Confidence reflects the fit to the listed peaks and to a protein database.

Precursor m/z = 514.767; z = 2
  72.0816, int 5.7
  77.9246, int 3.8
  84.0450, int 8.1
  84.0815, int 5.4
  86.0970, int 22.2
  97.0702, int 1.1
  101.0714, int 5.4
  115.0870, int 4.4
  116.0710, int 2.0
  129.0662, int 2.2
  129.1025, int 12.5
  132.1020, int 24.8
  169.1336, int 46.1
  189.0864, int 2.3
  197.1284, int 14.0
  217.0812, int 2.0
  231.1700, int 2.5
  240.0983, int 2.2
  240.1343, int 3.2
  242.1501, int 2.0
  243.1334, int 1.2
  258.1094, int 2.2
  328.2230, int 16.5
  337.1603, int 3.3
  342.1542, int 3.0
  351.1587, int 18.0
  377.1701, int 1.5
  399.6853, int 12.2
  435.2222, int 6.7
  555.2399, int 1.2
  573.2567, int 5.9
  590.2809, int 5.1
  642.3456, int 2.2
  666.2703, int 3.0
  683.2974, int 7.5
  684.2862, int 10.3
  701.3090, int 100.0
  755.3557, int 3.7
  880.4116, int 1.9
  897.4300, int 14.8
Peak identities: y1 +L (132.1020), y2 +V (231.1700), y3 +P (328.2230), b5 (573.2567), b6 +Q (701.3090), b6^2+ (351.1587), b7^2+ +P (399.6853), b8 +V (897.4300), b2-H2O (240.1343), b5-H2O (555.2399), b6-H2O (683.2974), b6-NH3 (684.2862), b6-H2O^2+ (342.1542), b8-NH3 (880.4116), PV-CO internal (169.1336), PV internal (197.1284), EQ-H2O internal (240.0983), EQ internal (258.1094), immonium V (72.0816), immonium E-H2O (84.0450), immonium K-NH3 (84.0815), immonium L/I (86.0970), immonium Q (101.0714)
Suggested sequence: KEGEEQPVL
Chance of being right: 0.99
Formula: C44H73N11O17 | Matched intensity: 85% | Backbone bonds with an ion: 4 of 8 | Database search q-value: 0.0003 | Source protein: E3 ubiquitin-protein ligase UBR5 (UBR5, O95071) | Taxon: Homo sapiens | Measured neutral mass: 1027.519 Da | Residues the ladder does not order: K1-E5

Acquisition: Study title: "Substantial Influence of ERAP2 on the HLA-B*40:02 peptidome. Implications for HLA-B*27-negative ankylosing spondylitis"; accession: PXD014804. The sample was obtained from Homo sapiens. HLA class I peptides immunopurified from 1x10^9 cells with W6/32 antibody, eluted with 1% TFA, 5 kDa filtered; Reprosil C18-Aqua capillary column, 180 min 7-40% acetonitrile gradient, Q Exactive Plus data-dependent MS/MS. No protease step here; the peptides were measured undigested. Ions fragmented via HCD.